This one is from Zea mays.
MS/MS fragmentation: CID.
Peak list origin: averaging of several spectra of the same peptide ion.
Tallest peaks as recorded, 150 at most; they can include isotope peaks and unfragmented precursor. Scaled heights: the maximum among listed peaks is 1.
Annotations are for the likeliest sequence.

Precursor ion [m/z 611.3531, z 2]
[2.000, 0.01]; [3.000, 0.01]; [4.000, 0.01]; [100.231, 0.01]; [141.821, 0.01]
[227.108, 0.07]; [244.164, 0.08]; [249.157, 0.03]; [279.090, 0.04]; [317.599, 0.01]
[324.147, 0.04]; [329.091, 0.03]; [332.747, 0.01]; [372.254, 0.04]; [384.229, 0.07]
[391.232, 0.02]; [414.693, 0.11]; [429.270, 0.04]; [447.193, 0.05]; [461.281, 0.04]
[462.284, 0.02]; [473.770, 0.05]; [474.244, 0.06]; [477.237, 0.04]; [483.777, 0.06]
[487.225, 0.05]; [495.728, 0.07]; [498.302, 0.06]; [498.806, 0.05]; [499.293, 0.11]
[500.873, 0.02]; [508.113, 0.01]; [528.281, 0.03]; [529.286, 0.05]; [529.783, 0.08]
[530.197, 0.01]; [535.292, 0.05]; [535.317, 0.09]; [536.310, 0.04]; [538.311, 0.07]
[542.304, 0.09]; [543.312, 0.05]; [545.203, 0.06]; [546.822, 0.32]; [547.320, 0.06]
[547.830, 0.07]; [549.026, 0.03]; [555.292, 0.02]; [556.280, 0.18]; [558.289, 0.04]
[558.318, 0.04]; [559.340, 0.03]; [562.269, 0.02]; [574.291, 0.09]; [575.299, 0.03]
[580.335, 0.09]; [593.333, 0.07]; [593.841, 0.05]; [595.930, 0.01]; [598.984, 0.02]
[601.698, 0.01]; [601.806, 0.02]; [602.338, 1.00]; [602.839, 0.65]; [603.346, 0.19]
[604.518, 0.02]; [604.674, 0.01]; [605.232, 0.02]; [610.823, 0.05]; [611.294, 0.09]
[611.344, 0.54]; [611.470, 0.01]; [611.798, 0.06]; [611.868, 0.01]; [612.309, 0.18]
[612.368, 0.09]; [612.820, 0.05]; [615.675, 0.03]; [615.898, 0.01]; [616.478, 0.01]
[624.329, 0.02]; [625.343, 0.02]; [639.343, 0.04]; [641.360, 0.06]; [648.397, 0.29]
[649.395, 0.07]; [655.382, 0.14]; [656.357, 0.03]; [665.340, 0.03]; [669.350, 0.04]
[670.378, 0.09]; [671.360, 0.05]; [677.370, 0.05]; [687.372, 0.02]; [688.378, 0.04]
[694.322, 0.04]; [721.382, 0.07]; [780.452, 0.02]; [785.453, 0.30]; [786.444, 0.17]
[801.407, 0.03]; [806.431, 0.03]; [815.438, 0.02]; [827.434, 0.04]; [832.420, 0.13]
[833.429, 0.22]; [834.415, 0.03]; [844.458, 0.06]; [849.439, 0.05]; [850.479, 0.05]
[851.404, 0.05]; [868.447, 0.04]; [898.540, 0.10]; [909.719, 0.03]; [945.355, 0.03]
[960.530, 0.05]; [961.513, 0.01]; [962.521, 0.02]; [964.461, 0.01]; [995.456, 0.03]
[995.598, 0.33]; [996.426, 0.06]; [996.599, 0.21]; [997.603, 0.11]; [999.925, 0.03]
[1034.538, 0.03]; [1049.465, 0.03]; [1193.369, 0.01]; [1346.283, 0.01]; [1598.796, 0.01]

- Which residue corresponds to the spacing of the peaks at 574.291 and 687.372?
  A difference of 113.081 is observed; it matches leucine or isoleucine (L/I), residue mass 113.084.

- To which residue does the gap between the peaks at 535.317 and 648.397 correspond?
  The match is leucine or isoleucine (L/I): gap 113.080, residue mass 113.084.

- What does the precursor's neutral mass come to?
  The neutral mass is 1220.692 Da, from (m/z − 1.00728) × 2.

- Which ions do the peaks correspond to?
  227.108,b2
244.164,y2
324.147,b3
372.254,y3
461.281,int. PLHL
462.284,int. PLHL 13C
498.302,y8++
498.806,y8++ 13C
529.286,b9-H2O++
529.783,b9-NH3++
535.317,y4
538.311,b9++
542.304,int. HLYK
543.312,int. HLYK 13C
546.822,y9++
547.320,y9++ 13C
547.830,y9++ 13C2
556.280,b5-H2O
574.291,b5
575.299,b5 13C
602.338,precursor-H2O++
602.839,precursor-H2O++ 13C
603.346,precursor-H2O++ 13C2
611.344,precursor++
648.397,y5
649.395,y5 13C
669.350,b6-H2O
687.372,b6
785.453,y6
786.444,y6 13C
832.420,b7-H2O
898.540,y7
960.530,b8-H2O
961.513,b8-NH3
995.598,y8
996.599,y8 13C
997.603,y8 13C2

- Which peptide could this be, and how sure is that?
  EPPLHLYKPK (firm)

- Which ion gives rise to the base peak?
  At m/z 602.338: precursor-H2O++, corresponding to the whole peptide after loss of water.

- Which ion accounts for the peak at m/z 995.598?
  The peak at m/z 995.598 comes from y8, that is, the last 8 residues (PLHLYKPK), charge 1+.